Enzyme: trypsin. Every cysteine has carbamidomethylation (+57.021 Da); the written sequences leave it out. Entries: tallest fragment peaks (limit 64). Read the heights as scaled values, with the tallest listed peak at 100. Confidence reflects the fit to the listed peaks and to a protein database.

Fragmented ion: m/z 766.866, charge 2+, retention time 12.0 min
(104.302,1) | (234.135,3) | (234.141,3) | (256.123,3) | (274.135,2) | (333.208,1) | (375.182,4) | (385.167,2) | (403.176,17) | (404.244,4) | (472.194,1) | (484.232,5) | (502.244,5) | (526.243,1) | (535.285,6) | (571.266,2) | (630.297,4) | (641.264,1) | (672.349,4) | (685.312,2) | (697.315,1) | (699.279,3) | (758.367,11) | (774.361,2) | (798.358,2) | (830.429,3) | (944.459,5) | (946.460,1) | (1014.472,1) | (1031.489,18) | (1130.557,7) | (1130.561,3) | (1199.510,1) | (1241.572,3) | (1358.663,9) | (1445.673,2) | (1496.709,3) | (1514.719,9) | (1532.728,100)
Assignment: SSVEVSNASHMAVSK (almost certain)
Modifications: none
Molecular formula: C62H105N19O24S
Bond coverage: 13 of 14
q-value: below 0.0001
Precursor neutral mass: 1531.717 Da
Peak annotations: 234.141 [y(2)], 256.123 [b(3)-H2O], 274.135 [b(3)], 333.208 [y(3)], 375.182 [a(4)], 385.167 [b(4)-H2O], 403.176 [b(4)], 404.244 [y(4)], 484.232 [b(5)-H2O], 502.244 [b(5)], 535.285 [y(5)], 571.266 [b(6)-H2O], 630.297 [y(12) 2+], 672.349 [y(6)], 685.312 [b(7)-H2O], 758.367 [p-NH3 2+], 774.361 [b(8)], 830.429 [y(8)], 944.459 [y(9)], 1014.472 [y(10)-NH3], 1031.489 [y(10)], 1130.561 [y(11)], 1241.572 [y(12)-H2O], 1358.663 [y(13)], 1445.673 [y(14)], 1532.728 [p]